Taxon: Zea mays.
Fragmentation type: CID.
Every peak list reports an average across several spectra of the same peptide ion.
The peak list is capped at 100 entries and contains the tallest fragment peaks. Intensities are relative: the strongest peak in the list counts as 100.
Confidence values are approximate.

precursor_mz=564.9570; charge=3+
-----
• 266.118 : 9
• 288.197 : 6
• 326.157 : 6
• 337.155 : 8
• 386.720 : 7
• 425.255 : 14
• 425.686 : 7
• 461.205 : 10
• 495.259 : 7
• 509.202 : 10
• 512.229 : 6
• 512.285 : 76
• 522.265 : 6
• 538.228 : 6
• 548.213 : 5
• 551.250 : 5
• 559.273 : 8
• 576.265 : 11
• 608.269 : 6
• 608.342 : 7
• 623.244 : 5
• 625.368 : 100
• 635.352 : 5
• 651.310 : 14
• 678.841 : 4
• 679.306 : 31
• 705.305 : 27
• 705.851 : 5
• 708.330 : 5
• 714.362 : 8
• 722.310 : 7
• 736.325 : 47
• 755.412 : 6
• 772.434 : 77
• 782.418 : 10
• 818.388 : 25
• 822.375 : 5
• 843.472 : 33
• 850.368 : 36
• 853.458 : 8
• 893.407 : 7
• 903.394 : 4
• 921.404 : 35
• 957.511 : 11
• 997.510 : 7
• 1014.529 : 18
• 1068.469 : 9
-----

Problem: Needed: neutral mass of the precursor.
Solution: 1691.849 Da, which is the difference m/z − 1.00728 multiplied by 3.

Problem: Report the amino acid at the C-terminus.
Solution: R (arginine).

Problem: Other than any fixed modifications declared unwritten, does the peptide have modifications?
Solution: No modification to report.

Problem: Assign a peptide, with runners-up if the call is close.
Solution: GAHAGDGLGNAFLSHIR [near certain]

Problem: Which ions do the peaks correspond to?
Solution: 266.118 = b3, 288.197 = y2, 337.155 = b4, 386.720 = y6++, 425.255 = y3, 425.686 = b10++, 461.205 = b11++, 495.259 = y4-NH3, 509.202 = b6, 512.285 = y4, 522.265 = y15+++, 548.213 = b7-H2O, 559.273 = precursor-NH3+++, 608.342 = y5-NH3, 625.368 = y5, 651.310 = a8, 678.841 = y13++, 679.306 = b8, 705.851 = y14-NH3++, 708.330 = a9, 714.362 = y14++, 736.325 = b9, 755.412 = y6-NH3, 772.434 = y6, 822.375 = a10, 843.472 = y7, 850.368 = b10, 893.407 = a11, 903.394 = b11-H2O, 921.404 = b11, 957.511 = y8, 997.510 = y9-NH3, 1014.529 = y9, 1068.469 = b12